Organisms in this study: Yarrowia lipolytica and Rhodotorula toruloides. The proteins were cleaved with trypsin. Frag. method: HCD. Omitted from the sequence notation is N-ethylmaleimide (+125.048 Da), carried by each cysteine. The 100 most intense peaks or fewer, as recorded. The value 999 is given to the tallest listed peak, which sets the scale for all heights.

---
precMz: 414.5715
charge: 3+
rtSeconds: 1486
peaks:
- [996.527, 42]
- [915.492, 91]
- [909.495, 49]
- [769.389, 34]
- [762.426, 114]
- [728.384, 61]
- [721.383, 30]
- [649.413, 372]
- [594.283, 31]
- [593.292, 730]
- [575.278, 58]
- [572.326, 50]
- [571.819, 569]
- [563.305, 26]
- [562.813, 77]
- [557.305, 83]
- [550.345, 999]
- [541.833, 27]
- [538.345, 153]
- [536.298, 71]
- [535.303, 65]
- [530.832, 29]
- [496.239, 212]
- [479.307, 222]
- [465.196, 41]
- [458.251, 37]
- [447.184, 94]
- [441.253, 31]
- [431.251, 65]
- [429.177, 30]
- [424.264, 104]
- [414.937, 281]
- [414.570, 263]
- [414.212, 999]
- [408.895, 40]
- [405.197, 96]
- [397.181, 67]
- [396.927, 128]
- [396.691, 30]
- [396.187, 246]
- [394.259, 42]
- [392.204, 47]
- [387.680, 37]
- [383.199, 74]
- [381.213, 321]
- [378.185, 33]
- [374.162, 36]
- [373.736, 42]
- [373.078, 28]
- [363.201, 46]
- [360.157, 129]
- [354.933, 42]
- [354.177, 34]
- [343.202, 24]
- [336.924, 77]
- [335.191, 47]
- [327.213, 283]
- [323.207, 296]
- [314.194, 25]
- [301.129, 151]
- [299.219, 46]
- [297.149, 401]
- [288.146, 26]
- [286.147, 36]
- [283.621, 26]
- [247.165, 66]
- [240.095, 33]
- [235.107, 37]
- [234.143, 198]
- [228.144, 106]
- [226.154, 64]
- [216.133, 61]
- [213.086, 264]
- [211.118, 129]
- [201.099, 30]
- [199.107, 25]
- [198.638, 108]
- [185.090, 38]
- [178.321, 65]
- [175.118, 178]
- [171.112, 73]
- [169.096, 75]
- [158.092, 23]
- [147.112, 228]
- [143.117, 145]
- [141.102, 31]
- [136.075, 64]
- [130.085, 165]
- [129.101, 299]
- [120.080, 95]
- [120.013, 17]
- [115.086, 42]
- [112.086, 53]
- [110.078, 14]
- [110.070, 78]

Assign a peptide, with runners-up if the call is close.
{"VARPPKPDFSK": "confident, 99%"}

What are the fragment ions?
y5 593.292
y10(2+) 571.819
y5(2+) 297.149
b6 649.413
y3 381.213
y1-H2O 129.101
int PPK 323.207
b3 327.213
int PD 213.086
precursor(3+) 414.570
y1 147.112
int RPPK 479.307
y4 496.239
y2 234.143
y1-NH3 130.085
a2 143.117
int PDF 360.157
int AR 228.144
b4 424.264
imm F 120.080
int PDFS 447.184
y8 915.492
y10-H2O(2+) 562.813
b2 171.112
y9(2+) 536.298
b8(2+) 431.251
int PK 226.154
y2-H2O 216.133
y5-H2O 575.278
imm R-NH3 112.086
y10(2+)+i 572.326
a3 299.219
y3-H2O 363.201
b7(2+) 373.736
precursor-NH3(3+) 408.895
int PD-CO 185.090
y8(2+) 458.251
int FS 235.107
y6 721.383
y10-NH3(2+) 563.305
y5-H2O(2+) 288.146